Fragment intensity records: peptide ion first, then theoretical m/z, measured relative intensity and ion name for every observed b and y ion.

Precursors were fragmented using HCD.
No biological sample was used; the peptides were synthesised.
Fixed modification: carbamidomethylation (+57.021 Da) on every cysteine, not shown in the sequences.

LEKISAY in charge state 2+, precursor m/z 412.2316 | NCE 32
182.08	100	y1
243.13	14	b2
253.12	16	y2
340.15	8	y3
371.23	43	b3
453.23	6	y4
484.31	9	b4
571.34	7	b5
581.33	44	y5
642.38	10	b6
710.37	34	y6

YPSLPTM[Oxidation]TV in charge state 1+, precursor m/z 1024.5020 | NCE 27
261.12	2	b2
348.16	4	b3
366.17	4	y3
461.24	5	b4
467.22	2	y4
558.29	1	b5
564.27	100	y5
659.34	5	b6
677.35	10	y6
764.39	3	y7
806.38	5	b7
861.44	7	y8
907.42	5	b8

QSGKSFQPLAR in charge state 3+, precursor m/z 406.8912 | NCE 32
175.12	18	y1
228.65	13	y4 2+
246.16	15	y2
273.12	1	b3
359.24	17	y3
401.21	2	b4
456.29	100	y4
584.35	5	y5
635.31	10	b6
731.42	4	y6
818.45	8	y7

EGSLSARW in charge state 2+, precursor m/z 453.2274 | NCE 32
187.07	5	b2
205.10	5	y1
274.10	3	b3
351.18	2	b7 2+
361.20	7	y2
432.24	26	y3
519.27	100	y4
632.35	16	y5
719.38	15	y6
776.40	8	y7